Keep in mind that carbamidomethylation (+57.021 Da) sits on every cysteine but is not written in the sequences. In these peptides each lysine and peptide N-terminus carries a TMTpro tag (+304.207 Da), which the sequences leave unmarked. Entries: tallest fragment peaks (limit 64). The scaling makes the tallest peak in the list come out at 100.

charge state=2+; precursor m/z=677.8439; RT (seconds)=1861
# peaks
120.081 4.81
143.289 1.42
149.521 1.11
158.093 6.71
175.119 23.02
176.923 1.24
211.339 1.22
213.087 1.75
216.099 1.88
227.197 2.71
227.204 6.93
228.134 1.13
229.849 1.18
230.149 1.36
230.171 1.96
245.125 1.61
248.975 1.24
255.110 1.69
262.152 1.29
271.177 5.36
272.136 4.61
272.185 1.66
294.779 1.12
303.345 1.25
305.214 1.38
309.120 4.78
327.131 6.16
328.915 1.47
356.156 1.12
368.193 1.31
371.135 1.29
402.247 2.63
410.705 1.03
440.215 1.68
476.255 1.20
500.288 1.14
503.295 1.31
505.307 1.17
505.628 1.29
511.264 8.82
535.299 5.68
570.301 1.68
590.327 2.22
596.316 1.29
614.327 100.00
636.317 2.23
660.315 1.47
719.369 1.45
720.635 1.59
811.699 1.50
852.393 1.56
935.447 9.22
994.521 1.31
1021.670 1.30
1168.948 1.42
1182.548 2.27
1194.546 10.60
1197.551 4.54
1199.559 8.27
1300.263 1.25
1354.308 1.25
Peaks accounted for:
175.119: y(1)
262.152: y(2)
503.295: y(4)
590.327: y(5)
719.369: y(6)
935.447: y(8)
636.317: b(3)
852.393: b(5)
158.093: y(1)-NH3
245.125: y(2)-NH3
305.214: tag ion
Peptide: DSEESLQSR (prob. 0.99)
Modified residues: only the fixed ones | Calculated monoisotopic mass: 1353.6697 Da | Mass error: +2.6 ppm | Explained intensity: 19% | Backbone bonds with an ion: 6 of 8 | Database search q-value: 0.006 | Species: Rattus norvegicus | Precursor neutral mass: 1353.673 Da | Residues whose order the peaks leave open: S2-E3, L6-Q7

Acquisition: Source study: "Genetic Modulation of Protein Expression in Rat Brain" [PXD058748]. Material from Rattus norvegicus was analysed. Recorded for this sample: material: whole brain. The protein sample was treated with trypsin for digestion. Instrument: Orbitrap Fusion (fragmentation by HCD).